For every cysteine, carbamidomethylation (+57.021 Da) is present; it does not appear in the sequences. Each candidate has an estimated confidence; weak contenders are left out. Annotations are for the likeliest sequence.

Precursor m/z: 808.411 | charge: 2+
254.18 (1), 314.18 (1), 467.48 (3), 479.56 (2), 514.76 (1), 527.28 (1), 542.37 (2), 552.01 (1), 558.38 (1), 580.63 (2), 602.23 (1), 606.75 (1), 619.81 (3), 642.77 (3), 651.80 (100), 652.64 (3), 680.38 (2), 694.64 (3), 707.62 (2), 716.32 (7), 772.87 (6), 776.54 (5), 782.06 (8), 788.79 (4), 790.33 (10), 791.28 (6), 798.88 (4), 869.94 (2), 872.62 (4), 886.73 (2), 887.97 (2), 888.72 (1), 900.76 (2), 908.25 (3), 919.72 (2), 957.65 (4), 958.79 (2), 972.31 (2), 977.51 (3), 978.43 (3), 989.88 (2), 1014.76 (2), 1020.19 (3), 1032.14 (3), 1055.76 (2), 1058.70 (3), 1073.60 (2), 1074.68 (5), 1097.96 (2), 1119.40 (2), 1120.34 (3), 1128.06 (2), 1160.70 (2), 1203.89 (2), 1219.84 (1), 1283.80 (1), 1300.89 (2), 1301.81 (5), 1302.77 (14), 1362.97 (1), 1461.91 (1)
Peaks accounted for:
- y4, 467.48
- y5, 580.63
- y7, 872.62
- y9, 1058.70
- y11, 1302.77
- y11(2+), 651.80
Best candidate: ALEPM[Oxidation]GEEYLNVVK[Label:13C(6)15N(2)] - near certain
Molecular formula: C65[13C]6H114N14[15N]2O24S | Calculated monoisotopic mass: 1614.8055 Da | Explained intensity: 46% | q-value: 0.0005 | Species: Staphylococcus aureus | Measured neutral mass: 1614.807 Da | Order taken from the database: A1-E3, P4-M5, G6-E7, E8-Y9, N11-K14

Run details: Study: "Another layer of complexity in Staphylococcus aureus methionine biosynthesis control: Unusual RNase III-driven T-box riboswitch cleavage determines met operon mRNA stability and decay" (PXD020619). organism=Staphylococcus aureus subsp. aureus str. Newman. Sample details: strain: Newman; material: cells; medium: chemically defined medium without methionine; treatment: methionine addition after methionine deprivation; dose: 10 mM methionine. Protease: trypsin. MS2 resolution: low (0.5 m/z tolerance).